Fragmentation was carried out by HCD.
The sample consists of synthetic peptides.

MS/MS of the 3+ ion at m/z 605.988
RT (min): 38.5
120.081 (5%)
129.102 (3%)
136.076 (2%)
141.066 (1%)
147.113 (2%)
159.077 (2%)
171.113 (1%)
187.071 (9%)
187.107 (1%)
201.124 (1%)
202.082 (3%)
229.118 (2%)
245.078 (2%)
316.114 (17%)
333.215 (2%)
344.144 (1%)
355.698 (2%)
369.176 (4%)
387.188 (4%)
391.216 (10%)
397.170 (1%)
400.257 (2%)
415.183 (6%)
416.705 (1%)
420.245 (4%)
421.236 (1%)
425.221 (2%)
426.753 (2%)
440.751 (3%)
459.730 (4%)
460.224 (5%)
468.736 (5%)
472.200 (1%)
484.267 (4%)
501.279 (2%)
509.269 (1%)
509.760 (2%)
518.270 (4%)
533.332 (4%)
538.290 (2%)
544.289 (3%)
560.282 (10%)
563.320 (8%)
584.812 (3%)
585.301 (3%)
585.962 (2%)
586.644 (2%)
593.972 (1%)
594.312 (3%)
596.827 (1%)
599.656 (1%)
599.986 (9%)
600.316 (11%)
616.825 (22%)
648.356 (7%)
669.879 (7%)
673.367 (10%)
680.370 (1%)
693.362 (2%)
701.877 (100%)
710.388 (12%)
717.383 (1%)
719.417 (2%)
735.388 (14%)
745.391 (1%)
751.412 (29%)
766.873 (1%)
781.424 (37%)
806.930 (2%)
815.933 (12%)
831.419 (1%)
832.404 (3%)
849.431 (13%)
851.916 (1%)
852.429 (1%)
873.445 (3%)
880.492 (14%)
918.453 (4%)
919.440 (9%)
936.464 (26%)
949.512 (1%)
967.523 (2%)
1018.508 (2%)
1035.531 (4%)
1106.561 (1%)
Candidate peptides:
- KSALYFAVSNSDLSSVK	99%
PTMs: none; Formula: C81H130N20O27; Bonds covered: 12 of 16; Observed mass: 1814.942 Da
Assignments: 120.08: imm. F, 129.10: y1-H2O, 136.08: imm. Y, 141.07: int(SA-H2O), 147.11: y1, 159.08: int(SA), 171.11: int(AV), 187.11: int(VS), 201.12: int(LS), 202.08: int(SN), 229.12: int(DL), 333.22: y3, 355.70: b6++, 391.22: b7++, 400.26: b4, 416.71: y8-NH3++, 420.25: y4, 425.22: y8++, 440.75: b8++, 459.73: y9-H2O++, 460.22: y9-NH3++, 468.74: y9++, 484.27: b9++, 509.27: y10-H2O++, 509.76: y10-NH3++, 518.27: y10++, 533.33: y5, 563.32: b5, 599.99: parent-H2O+++, 600.32: parent-NH3+++, 648.36: y6, 693.36: b6-NH3, 710.39: b6, 717.38: y7-H2O, 735.39: y7, 781.42: b7, 831.42: y8-H2O, 832.40: y8-NH3, 849.43: y8, 880.49: b8, 918.45: y9-H2O, 919.44: y9-NH3, 936.46: y9, 949.51: b9-H2O, 967.52: b9, 1018.51: y10-NH3, 1035.53: y10, 1106.56: y11